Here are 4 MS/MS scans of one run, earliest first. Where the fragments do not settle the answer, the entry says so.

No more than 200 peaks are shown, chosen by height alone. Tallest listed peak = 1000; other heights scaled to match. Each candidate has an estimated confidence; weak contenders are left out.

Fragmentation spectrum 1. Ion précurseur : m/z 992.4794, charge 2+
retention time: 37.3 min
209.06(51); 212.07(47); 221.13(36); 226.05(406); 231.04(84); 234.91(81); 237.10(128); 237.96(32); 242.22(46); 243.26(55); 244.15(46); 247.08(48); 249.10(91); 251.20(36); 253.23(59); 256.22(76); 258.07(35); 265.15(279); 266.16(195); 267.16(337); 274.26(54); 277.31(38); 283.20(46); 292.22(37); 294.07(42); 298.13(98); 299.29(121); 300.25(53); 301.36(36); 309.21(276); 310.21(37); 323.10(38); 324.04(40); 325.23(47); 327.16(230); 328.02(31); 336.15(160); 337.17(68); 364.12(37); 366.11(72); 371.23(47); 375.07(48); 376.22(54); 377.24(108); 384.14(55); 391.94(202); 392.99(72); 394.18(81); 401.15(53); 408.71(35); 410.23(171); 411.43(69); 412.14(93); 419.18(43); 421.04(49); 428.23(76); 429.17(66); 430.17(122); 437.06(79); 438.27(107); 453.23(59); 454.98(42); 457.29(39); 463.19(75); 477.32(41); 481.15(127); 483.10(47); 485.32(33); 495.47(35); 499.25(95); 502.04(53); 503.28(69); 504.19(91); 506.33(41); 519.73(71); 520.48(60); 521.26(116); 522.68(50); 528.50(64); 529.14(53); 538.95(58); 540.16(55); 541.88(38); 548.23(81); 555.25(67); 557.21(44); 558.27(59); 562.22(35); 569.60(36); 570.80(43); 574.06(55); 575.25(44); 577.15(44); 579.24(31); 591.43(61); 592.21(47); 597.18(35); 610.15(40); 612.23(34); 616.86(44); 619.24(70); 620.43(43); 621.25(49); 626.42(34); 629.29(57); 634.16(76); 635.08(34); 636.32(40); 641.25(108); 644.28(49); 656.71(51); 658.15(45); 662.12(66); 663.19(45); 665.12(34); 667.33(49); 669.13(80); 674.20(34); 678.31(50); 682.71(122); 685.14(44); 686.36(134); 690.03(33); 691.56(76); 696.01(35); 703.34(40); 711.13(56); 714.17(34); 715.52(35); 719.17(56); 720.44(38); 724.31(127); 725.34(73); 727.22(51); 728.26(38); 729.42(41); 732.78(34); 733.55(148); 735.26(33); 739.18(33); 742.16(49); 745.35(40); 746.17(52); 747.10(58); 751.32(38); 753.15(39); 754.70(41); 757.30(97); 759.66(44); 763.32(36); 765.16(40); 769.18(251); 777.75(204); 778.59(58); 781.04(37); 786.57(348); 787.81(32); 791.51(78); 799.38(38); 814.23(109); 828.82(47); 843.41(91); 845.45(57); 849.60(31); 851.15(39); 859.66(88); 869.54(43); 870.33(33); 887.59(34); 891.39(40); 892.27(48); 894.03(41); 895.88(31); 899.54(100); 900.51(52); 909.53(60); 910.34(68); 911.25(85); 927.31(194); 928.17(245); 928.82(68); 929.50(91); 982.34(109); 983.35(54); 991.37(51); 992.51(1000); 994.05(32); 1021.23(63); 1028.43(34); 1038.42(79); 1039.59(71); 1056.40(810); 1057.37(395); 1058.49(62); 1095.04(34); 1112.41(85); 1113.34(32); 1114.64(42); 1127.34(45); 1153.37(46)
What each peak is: 267.16 y2, 430.17 y3, 703.34 y6, 928.17 y8, 394.18 b3, 557.21 b4, 686.36 b5, 757.30 b6, 814.23 b7, 927.31 b8, 1056.40 b9, 412.14 y3-H2O, 376.22 b3-H2O, 377.24 b3-NH3, 669.13 b5-NH3, 1038.42 b9-H2O, 366.11 a3, 249.10 b2-NH3 or y2-H2O
Assignment: KHQYEAGLEPQTTAYTF 0.99
PTMs: none
Elemental formula: C90H130N22O29
Backbone bonds with an ion: 10 of 16
Order not fixed by the main ion series: K1-Q3, P10-Q11, T12-A14, T16-F17

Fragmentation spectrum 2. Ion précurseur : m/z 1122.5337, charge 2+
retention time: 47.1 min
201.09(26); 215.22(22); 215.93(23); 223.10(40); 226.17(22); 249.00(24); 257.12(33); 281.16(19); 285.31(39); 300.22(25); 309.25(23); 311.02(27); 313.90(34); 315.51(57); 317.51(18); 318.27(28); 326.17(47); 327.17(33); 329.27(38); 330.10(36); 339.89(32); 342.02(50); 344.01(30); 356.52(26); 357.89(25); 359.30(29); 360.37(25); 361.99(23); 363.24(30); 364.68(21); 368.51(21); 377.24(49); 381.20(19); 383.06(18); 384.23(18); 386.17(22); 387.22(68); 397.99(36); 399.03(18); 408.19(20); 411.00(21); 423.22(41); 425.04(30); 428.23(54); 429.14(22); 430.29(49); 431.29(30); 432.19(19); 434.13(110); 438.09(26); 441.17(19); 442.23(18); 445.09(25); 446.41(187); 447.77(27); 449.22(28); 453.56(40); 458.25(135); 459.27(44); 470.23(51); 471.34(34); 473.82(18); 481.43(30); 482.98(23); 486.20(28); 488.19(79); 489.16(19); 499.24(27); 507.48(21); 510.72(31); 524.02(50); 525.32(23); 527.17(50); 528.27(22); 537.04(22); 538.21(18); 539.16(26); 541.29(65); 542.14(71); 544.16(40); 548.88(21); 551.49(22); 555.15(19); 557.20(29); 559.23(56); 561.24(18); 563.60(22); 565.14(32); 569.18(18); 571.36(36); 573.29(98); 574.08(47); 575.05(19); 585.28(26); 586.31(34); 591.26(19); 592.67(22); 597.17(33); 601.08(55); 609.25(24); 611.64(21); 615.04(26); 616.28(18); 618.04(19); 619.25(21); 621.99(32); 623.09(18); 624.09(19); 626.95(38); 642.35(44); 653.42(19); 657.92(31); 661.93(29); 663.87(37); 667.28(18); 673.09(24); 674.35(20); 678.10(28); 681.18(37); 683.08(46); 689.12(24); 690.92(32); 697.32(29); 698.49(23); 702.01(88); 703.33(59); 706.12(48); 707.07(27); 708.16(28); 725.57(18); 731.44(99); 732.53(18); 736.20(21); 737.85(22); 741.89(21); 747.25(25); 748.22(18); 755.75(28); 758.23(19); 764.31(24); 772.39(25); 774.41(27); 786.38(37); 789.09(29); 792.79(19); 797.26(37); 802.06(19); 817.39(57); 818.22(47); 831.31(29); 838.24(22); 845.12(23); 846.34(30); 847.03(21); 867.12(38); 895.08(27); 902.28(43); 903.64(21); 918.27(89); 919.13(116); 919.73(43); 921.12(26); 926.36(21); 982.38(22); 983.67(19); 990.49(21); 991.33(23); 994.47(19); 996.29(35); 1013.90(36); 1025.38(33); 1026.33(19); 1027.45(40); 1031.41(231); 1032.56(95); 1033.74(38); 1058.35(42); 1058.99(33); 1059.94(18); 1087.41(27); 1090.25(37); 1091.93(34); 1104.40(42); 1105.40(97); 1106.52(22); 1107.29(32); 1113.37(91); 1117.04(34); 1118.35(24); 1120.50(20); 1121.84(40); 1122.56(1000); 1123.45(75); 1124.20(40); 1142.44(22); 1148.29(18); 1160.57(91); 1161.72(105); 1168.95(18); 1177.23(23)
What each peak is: 387.22 y3, 458.25 y4, 573.29 y5, 817.39 y7, 918.27 y8, 1031.41 y9, 1160.57 y10, 488.19 b6, 559.23 b7, 542.14 b7-NH3, 1113.37 p-H2O++, 459.27 y4 isotope, 489.16 b6 isotope, 1032.56 y9 isotope
Assignment: AGSSGQAM(+15.99)TIYELTDEDALVR at M+1 0.99
PTMs: oxidation on M8
Elemental formula: C93H151N25O37S
Backbone bonds with an ion: 9 of 20
Order not fixed by the main ion series: A1-Q6, M8-Y11, D15-E16, L19-R21

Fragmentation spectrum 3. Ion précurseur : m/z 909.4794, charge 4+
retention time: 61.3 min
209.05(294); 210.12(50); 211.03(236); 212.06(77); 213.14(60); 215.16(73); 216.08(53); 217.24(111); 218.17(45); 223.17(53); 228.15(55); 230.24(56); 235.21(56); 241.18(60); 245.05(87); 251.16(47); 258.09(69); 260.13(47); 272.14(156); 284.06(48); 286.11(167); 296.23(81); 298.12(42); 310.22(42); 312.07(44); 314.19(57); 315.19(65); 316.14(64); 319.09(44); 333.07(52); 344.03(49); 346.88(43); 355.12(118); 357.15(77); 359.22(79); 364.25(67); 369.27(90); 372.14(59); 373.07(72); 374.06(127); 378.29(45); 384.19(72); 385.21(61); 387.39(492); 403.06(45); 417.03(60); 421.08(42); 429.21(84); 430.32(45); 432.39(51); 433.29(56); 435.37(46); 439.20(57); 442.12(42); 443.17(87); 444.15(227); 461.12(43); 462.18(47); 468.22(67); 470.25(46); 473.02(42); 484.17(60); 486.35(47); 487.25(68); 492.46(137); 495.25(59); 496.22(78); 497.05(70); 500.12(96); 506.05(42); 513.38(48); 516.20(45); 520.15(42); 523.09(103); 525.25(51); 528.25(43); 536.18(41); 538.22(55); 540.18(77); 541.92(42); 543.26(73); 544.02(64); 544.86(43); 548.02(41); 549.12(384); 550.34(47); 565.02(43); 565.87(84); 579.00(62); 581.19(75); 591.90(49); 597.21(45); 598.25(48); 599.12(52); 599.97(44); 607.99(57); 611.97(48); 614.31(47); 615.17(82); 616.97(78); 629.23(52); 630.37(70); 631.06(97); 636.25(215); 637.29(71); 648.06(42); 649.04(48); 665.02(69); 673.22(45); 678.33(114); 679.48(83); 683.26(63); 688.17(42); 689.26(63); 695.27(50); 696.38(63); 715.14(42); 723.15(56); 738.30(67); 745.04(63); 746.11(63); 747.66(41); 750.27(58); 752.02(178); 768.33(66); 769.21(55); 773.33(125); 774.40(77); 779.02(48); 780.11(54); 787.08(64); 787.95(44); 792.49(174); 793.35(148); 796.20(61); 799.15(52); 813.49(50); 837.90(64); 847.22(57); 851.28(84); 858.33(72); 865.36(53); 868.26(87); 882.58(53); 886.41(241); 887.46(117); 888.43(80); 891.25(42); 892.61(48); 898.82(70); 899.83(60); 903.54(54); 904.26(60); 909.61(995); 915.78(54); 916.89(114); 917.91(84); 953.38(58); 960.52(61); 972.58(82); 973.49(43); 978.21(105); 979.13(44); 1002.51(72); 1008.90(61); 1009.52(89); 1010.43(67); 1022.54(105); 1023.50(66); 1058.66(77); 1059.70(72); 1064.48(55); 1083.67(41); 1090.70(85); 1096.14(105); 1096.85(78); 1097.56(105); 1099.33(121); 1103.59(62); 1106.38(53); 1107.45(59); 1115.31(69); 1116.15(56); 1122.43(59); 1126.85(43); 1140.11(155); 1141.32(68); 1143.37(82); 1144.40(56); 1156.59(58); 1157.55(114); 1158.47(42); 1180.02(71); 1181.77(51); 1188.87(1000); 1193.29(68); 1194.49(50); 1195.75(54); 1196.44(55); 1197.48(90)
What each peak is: 260.13 y2, 359.22 y3, 496.22 y4, 813.49 y7, 972.58 y16++, 1140.11 y19++, 209.05 b2, 296.23 b3, 523.09 b5, 636.25 b6, 773.33 b7, 387.39 b7++, 886.41 b8, 492.46 b9++, 549.12 b10++, 1188.87 y20++ or y30+++, 637.29 b6 isotope, 774.40 b7 isotope, 887.46 b8 isotope
Assignment: AHSQVLHLPLYPSFTLEEQ(+0.98)DRVMEGLFHVIK 0.45; or AHSQVLHLPLYPSFTLEEQDRVMEGLFHVIK at M+1 0.35; or AHSQVLHLPLYPSFTLEEQDR(+0.98)VMEGLFHVIK 0.10

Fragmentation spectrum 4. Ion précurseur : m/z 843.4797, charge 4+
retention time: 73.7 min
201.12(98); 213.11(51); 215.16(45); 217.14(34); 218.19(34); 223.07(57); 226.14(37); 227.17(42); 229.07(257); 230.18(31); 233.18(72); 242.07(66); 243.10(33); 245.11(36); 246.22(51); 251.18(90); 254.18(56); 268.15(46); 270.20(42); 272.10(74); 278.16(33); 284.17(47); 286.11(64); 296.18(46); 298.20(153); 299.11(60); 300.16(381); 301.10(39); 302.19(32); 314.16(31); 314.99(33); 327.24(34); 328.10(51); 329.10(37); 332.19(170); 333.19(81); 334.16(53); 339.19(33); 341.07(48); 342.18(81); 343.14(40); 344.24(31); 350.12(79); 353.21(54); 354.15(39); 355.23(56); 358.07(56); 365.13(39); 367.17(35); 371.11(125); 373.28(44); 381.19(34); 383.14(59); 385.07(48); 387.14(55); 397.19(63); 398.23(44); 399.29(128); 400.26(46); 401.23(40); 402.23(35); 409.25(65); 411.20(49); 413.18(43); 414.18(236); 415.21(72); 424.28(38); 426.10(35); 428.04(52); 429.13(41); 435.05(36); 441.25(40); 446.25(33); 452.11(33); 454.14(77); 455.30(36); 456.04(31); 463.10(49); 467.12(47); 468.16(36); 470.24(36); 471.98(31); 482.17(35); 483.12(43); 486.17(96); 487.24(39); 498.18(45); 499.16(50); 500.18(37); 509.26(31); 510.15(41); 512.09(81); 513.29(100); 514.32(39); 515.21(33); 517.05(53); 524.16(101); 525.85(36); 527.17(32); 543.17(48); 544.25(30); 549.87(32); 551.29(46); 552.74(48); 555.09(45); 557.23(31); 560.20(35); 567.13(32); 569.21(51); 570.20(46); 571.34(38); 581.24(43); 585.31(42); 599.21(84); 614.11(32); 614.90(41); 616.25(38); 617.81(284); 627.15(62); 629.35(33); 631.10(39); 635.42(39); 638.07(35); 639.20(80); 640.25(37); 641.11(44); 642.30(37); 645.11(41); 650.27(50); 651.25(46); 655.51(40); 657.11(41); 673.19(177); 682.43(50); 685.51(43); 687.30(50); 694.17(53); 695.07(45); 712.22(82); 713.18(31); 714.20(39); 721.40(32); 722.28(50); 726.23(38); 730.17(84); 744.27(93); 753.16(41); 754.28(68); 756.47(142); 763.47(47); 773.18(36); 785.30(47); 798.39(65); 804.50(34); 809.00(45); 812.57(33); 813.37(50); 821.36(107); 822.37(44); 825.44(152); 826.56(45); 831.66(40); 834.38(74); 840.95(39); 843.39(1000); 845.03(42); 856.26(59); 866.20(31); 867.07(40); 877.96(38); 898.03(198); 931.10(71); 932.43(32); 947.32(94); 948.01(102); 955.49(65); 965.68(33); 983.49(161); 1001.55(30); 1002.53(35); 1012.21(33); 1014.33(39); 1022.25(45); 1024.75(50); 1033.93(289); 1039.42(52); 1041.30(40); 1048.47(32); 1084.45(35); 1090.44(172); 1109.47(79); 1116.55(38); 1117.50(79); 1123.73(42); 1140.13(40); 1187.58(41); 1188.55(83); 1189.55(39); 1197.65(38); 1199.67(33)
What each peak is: 218.19 y2, 414.18 y4, 513.29 y5, 650.27 y6, 763.47 y7, 229.07 b2, 300.16 b3, 399.29 b4, 1001.55 y18-H2O++, 381.19 b4-H2O, 272.10 a3, 825.44 a8, 201.12 a2 or y2-NH3, 617.81 y12++ or b12-H2O++, 400.26 b4 isotope, 415.21 y4 isotope, 514.32 y5 isotope
Assignment: LDAVLDILSIAKVDELWIQ(+0.98)PSSSLLHVPVAK 0.45; or LDAVLDIISIAKVDELWIQ(+0.98)PSSSLLHVPVAK 0.45; or LDAVLDILSIAKVDELWIQPSSSLLHVPVAK at M+1 0.10

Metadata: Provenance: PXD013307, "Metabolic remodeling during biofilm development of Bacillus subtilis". Organism(s): Bacillus subtilis subsp. subtilis NCIB 3610 = ATCC 6051 = DSM 10. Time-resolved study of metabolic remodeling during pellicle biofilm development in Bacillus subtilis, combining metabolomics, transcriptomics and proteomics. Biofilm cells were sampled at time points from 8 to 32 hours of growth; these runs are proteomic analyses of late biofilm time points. Recorded for this sample: strain: NCIB 3610; material: pellicle biofilm cells; time: 32 h. Protein digestion was performed with trypsin. Frag. method: HCD. Low-resolution MS/MS; allow 0.5 m/z on fragment masses.